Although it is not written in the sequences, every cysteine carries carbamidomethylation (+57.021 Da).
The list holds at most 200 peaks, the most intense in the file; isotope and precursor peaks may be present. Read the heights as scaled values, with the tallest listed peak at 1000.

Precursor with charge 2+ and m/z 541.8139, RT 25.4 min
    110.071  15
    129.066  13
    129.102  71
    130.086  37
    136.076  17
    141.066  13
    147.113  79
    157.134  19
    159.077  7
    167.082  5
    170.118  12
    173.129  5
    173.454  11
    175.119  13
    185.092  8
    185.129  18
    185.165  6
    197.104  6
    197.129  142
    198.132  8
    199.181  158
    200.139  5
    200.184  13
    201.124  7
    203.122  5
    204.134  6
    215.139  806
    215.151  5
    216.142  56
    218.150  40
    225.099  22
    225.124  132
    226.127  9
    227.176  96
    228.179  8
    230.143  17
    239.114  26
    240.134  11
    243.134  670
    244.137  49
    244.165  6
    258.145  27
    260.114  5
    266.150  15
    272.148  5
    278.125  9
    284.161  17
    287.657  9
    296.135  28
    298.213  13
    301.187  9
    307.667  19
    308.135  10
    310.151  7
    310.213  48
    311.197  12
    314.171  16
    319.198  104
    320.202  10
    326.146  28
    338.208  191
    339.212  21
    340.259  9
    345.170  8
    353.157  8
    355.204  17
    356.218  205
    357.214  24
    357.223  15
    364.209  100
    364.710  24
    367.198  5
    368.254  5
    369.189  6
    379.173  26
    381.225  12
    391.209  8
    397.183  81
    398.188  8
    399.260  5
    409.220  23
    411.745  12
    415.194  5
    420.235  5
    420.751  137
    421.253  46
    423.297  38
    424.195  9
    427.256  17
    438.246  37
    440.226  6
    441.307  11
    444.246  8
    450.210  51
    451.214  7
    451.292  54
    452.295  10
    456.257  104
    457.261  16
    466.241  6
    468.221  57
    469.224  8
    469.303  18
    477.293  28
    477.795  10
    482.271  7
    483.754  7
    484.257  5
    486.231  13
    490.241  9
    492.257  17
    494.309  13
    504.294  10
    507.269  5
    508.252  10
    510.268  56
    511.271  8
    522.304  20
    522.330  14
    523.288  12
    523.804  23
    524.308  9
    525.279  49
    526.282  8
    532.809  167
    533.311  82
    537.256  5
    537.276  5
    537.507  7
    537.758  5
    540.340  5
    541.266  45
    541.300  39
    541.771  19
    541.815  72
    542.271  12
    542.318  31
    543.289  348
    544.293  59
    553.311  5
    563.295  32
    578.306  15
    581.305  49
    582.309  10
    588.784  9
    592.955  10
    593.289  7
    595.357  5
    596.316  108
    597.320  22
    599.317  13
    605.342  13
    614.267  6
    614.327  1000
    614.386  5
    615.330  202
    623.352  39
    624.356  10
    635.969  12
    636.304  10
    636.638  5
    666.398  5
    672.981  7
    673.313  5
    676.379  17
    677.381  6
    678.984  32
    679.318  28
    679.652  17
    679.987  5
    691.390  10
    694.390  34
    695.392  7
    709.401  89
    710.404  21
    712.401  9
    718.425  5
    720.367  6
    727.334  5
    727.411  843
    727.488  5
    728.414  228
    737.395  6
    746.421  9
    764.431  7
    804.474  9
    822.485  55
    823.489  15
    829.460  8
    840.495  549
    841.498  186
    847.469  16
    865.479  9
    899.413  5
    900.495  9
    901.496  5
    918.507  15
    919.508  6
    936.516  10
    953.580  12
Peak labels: y1 (147.113), y2 (218.150), y3 (319.198), y4 (456.257), y5^2 (272.148), y6 (614.327), y6^2 (307.667), y7 (727.411), y7^2 (364.209), y8 (840.495), y8^2 (420.751), y9 (953.580), y9^2 (477.293), b2 (243.134), b3 (356.218), b4 (469.303), b7 (764.431), b8 (865.479), b9 (936.516), y1-18 (129.102), y1-17 (130.086), y2-18 (200.139), y2-17 (201.124), y3-18 (301.187), y4-18 (438.246), y5-18 (525.279), y6-18 (596.316), y7-18 (709.401), y7-18^2 (355.204), y8-18 (822.485), y8-18^2 (411.745), b2-18 (225.124), b3-18 (338.208), b4-18 (451.292), b5-18 (522.330), b7-18 (746.421), b8-18 (847.469), b9-18 (918.507), a2 (215.139), a4 (441.307), prec-18^2 (532.809), prec^2 (541.815), int. AS-18 (141.066), int. LA-28 (157.134), int. AS (159.077), int. LA (185.129), int. SH-28 (197.104), int. LL-28 (199.181), int. SH (225.099), int. LL (227.176), int. HT (239.114), int. ASH-18 (278.125), int. ASH (296.135), int. LLA (298.213), int. SHT-18 (308.135), int. HTA (310.151), int. SHT (326.146), int. LLL (340.259), int. ASHT (397.183), int. LASH (409.220), H immonium (110.071), int. LL-28+i (200.184), a2+i (216.142), b2-18+i (226.127), int. LL+i (228.179), b2+i (244.137), y3+i (320.202), b3-18+i (339.212), b3+i (357.223), y7^2+i (364.710), int. ASHT+i (398.188), y8^2+i (421.253), b4-18+i (452.295), y4+i (457.261), y9^2+i (477.795), y5-18+i (526.282), prec-18^2+i (533.311), prec^2+i (542.318), y6-18+i (597.320), y6+i (615.330), y7-18+i (710.404), y7+i (728.414), y8-18+i (823.489), y8+i (841.498), b9-18+i (919.508)
Proposed peptides:
1. ELLLASHTAK (prob. 0.99)
PTMs: none
Molecular formula: C48H83N13O15
Matched intensity: 79%
From protein: Citrate lyase alpha chain (citF, A0AA86DYS8)
Protein positions: 241-250
Taxon: Sulfurospirillum multivorans
Measured neutral mass: 1081.613 Da
Order not shown by the fragments: none

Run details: Species listed for the study: Sulfurospirillum multivorans and Sulfurospirillum cavolei NBRC 109482. Experimental condition: material: cells; extract: crude extract, short SDS gel cleanup. Peptides were produced with trypsin as the protease. Precursors were fragmented using HCD; instrument: Orbitrap Fusion.